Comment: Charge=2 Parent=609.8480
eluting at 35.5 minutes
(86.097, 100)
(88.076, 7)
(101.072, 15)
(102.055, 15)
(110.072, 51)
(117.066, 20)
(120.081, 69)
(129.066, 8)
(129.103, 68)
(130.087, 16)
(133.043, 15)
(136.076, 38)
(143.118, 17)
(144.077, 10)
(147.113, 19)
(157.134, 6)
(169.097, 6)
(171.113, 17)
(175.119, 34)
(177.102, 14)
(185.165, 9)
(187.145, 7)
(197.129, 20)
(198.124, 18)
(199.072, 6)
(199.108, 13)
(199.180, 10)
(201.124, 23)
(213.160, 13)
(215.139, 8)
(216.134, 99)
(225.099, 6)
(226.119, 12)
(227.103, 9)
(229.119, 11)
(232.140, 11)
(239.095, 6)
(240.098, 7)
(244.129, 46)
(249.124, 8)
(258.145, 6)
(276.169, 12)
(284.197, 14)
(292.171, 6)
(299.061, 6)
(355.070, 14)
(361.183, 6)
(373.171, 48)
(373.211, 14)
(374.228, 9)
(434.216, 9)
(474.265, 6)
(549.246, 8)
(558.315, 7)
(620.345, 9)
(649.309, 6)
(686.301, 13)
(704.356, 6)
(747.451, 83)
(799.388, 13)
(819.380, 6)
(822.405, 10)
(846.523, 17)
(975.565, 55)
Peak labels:
y1 +R	175.119
y6	747.451
y6(2+)	374.228
y7 +V	846.523
y8 +E	975.565
b2 +[Carbamidomethyl]-SV	244.129
b3 +E	373.171
b2-H2O	226.119
a1	117.066
a2	216.134
internal VP	197.129
internal VE-CO	201.124
internal VE	229.119
Imm-L/I	86.097
Imm-E	102.055
Imm-F	120.081
Best hit: [Carbamidomethyl]-SVEVPSFLKR
Reliability: 35%
Observed mass: 1217.681 Da

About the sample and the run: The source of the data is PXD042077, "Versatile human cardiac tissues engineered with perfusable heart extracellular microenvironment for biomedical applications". Organism: Sus scrofa domesticus. Sample details: material: decellularized heart extracellular matrix hydrogel. Proteins were subjected to digestion with trypsin. Spectra were acquired by HCD fragmentation; the instrument was Q Exactive HF.